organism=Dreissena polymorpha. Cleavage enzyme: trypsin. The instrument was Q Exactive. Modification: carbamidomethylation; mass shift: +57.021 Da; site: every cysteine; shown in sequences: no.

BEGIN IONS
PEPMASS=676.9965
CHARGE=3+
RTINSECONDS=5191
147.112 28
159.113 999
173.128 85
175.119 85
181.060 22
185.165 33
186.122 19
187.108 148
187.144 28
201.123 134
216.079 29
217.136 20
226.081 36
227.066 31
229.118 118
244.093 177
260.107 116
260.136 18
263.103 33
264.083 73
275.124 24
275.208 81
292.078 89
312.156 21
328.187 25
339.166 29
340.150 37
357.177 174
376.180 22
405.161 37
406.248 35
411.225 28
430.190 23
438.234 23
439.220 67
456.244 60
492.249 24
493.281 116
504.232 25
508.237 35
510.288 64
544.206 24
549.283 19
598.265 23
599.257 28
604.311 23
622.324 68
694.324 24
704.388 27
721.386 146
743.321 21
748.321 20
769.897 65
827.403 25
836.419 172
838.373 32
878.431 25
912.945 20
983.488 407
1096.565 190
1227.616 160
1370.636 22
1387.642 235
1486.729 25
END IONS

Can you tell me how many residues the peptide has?
Its length is 17 residues.

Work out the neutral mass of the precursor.
It is 2027.968 Da, since (m/z − 1.00728) × 3 gives that value.

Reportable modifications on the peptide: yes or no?
No reportable modification.

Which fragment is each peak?
m/z 147.112: y1+ +K
m/z 275.208: y2+ +K
m/z 406.248: y3+ +M
m/z 493.281: y4+ +S
m/z 622.324: y5+ +E
m/z 721.386: y6+ +V
m/z 836.419: y7+ +D
m/z 983.488: y8+ +F
m/z 492.249: y8++
m/z 1096.565: y9+ +I
m/z 1227.616: y10+ +M
m/z 1387.642: y11+ +C
m/z 694.324: y11++
m/z 187.108: b2+ +SV
m/z 430.190: b4+ +QD
m/z 604.311: y5-H2O+
m/z 912.945: y15-H2O++
m/z 159.113: a2+
m/z 201.123: internal DL-CO
m/z 229.118: internal DL
m/z 244.093: internal QD
m/z 260.107: internal VC
m/z 263.103: internal FD
m/z 264.083: internal CM-CO
m/z 292.078: internal CM
m/z 328.187: internal DLV
m/z 357.177: internal QDL
m/z 405.161: internal CMI
m/z 456.244: internal VQDL
m/z 504.232: internal LVCM

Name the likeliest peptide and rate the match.
SVQDLVCMIFDVESMKK
How sure: 99%
Also possible: none close